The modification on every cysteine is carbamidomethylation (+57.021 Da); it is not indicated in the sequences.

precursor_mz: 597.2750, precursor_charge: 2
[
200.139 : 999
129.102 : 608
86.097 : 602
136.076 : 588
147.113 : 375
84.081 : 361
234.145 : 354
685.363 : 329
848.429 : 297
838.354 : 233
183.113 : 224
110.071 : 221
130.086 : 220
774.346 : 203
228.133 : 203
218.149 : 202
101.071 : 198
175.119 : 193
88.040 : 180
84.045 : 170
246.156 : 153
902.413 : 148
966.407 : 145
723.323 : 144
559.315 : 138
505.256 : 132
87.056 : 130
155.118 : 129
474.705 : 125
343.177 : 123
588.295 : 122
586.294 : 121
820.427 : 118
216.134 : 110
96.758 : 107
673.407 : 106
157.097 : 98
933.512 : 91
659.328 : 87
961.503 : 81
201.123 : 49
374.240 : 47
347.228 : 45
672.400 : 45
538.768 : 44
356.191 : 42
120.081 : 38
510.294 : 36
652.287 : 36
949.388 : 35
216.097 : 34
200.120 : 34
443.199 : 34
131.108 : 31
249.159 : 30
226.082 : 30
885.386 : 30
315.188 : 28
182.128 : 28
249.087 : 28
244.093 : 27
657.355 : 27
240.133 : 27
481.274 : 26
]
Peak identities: {"y1": 175.119, "y2": 246.156, "y4": 505.256, "y5": 652.287, "y6": 723.323, "y7": 838.354, "y8": 966.407, "b2": 228.133, "b3": 356.191, "y6-64": 659.328, "y8-64": 902.413, "y8-17": 949.388, "y8-18(2+)": 474.705, "a1": 87.056, "a2": 200.139, "imm(Q-17)": 84.045, "imm(L/I)": 86.097, "imm(D)": 88.040, "imm(Q)": 101.071}
Top candidate: NLQDAM(ox)CVAR
ID confidence: very high, 99%
Close rivals: none close
Mass error: +2.2 ppm
Backbone bonds with an ion: 7 of 9
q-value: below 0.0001
Precursor neutral mass: 1192.535 Da
Order not shown by the fragments: N1-L2, C7-V8

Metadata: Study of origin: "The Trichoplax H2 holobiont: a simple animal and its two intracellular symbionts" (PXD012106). This sample is of Trichoplax sp. H2 origin. Recorded for this sample: material: whole animals. The proteins underwent trypsin digestion. Peptides were fragmented with HCD and the spectra were recorded on Q Exactive.